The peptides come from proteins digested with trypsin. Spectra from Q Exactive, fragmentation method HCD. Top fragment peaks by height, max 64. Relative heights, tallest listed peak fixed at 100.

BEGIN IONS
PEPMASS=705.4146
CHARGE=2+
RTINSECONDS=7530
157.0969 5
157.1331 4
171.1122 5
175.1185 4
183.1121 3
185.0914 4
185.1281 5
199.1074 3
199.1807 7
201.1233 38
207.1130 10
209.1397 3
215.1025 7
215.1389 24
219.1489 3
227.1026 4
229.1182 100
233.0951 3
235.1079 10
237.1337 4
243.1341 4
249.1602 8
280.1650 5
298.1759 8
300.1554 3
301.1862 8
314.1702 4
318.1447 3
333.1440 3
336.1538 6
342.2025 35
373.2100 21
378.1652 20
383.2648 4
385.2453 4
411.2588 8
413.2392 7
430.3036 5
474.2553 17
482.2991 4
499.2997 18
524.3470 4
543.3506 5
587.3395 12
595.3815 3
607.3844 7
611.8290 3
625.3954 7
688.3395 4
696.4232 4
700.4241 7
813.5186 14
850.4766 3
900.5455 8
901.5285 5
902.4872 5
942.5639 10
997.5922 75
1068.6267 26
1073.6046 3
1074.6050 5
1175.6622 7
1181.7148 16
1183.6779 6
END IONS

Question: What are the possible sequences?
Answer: VEIAPSLILTPEK
Match confidence: firm, 99%
Close rivals: none found

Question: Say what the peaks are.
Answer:
y3 +PEK	373.2100
y4 +T	474.2553
y5 +L	587.3395
y6 +I	700.4241
y8 +SL	900.5455
y9 +P	997.5922
y9²⁺	499.2997
y10 +A	1068.6267
y11 +I	1181.7148
b2 +VE	229.1182
b3 +I	342.2025
b4 +A	413.2392
a2	201.1233
a4	385.2453
PS-CO internal	157.0969
IA-CO internal	157.1331
TP-CO internal	171.1122
PS internal	185.0914
IA internal	185.1281
TP internal	199.1074
LT internal	215.1389
PE internal	227.1026
EI internal	243.1341
PSL-H2O internal	280.1650
PSL internal	298.1759
EIA internal	314.1702
PSLI internal	411.2588
PSLIL internal	524.3470
PSLILT internal	625.3954

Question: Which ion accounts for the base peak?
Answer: The annotation at m/z 229.1182 is b2, which stands for the first 2 residues (VE), charge 1+.

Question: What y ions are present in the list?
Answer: y3, y4, y5, y6, y8, y9, y10 and y11.

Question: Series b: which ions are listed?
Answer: b2, b3 and b4.